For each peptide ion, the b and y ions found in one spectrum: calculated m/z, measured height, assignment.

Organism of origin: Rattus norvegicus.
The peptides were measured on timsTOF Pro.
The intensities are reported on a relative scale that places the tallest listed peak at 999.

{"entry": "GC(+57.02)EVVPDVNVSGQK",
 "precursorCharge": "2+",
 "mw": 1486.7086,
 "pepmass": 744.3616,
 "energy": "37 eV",
 "masses": [218.059,332.193,347.102,419.225,446.170,518.293,545.239,632.336,642.292,731.405,757.319,846.432,943.484,1042.553,1141.621,1270.664],
 "heights": [271,228,861,362,839,39,478,357,155,142,155,194,999,155,211,211],
 "ion": ["b2","y3","b3","y4","b4","y5","b5","y6","b6","y7","b7","y8","y9","y10","y11","y12"]}

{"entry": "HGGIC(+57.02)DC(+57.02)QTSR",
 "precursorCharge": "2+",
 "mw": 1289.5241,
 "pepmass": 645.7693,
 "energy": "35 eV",
 "masses": [525.224,640.251,651.288,766.315,926.345,928.340,1039.430,1096.451,1153.472],
 "heights": [480,636,882,999,597,376,311,285,688],
 "ion": ["b5","b6","y5","y6","y7","b8","y8","y9","y10"]}

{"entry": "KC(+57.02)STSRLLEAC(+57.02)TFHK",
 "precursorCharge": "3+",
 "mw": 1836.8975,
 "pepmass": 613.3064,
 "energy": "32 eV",
 "masses": [284.172,289.133,446.703,564.245,573.800,692.318,763.356,775.393,777.874,846.403,855.409,892.398,1146.594],
 "heights": [345,467,999,672,596,567,298,642,432,409,164,263,356],
 "ion": ["y2","b2","y7^2+","b5","b10^2+","y5","y6","y13^2+","b13^2+","b14^2+","y14^2+","y7","b10"]}

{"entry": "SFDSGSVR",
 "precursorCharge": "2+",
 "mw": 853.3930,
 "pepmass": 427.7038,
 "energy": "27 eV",
 "masses": [235.108,350.135,361.219,418.241,437.167,494.188,505.273,620.300,767.368],
 "heights": [162,177,122,269,295,262,335,999,144],
 "ion": ["b2","b3","y3","y4","b4","b5","y5","y6","y7"]}

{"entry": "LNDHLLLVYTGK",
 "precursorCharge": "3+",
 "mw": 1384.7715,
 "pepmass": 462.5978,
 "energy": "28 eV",
 "masses": [305.182,522.316,593.304,636.851,680.398,706.388,793.482,819.472,906.566],
 "heights": [444,303,340,637,340,326,74,696,999],
 "ion": ["y3","y9^2+","b5","y11^2+","y6","b6","y7","b7","y8"]}

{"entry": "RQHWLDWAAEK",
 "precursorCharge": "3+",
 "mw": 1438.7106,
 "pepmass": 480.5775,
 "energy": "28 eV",
 "masses": [285.167,304.656,347.193,418.230,418.712,422.226,509.753,511.751,547.270,582.789,604.309,608.305,719.336,721.389,832.420,836.416,1022.495],
 "heights": [242,129,678,302,999,415,272,321,356,148,371,480,687,198,237,341,193],
 "ion": ["b2","b4^2+","y3","y4","b6^2+","b3","y8^2+","b7^2+","b8^2+","b9^2+","y5","b4","y6","b5","y7","b6","b7"]}

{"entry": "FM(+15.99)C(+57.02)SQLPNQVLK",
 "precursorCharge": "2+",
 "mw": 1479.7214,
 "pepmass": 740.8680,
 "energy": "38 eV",
 "masses": [260.197,455.142,542.174,601.367,670.232,698.420,783.316,811.504,939.562,1026.594,1186.625],
 "heights": [391,104,236,198,212,452,999,420,283,306,47],
 "ion": ["y2","b3","b4","y5","b5","y6","b6","y7","y8","y9","y10"]}

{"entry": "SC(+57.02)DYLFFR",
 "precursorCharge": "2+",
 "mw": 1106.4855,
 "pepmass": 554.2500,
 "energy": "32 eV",
 "masses": [322.187,363.097,469.256,582.340,745.403,860.430],
 "heights": [999,470,928,823,400,646],
 "ion": ["y2","b3","y3","y4","y5","y6"]}

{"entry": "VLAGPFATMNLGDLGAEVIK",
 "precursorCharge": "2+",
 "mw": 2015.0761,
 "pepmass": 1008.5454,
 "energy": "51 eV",
 "masses": [260.197,284.197,341.218,359.265,438.271,488.308,559.345,585.340,616.366,656.377,729.451,757.424,844.477,888.465,901.499,1002.508,1014.583,1115.592,1128.626,1172.613,1259.666,1287.640,1360.714,1431.751,1657.825],
 "heights": [455,548,531,536,174,387,999,204,582,234,255,374,387,230,42,191,361,145,298,315,174,157,132,119,85],
 "ion": ["y2","b3","b4","y3","b5","y4","y5","b6","y6","b7","y7","b8","y8","b9","y9","b10","y10","b11","y11","b12","y12","b13","y13","y14","b17"]}

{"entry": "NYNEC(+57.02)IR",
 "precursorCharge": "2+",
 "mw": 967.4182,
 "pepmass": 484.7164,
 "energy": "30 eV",
 "masses": [288.203,448.234,577.276,691.319,794.314,854.383],
 "heights": [279,358,725,999,252,358],
 "ion": ["y2","y3","y4","y5","b6","y6"]}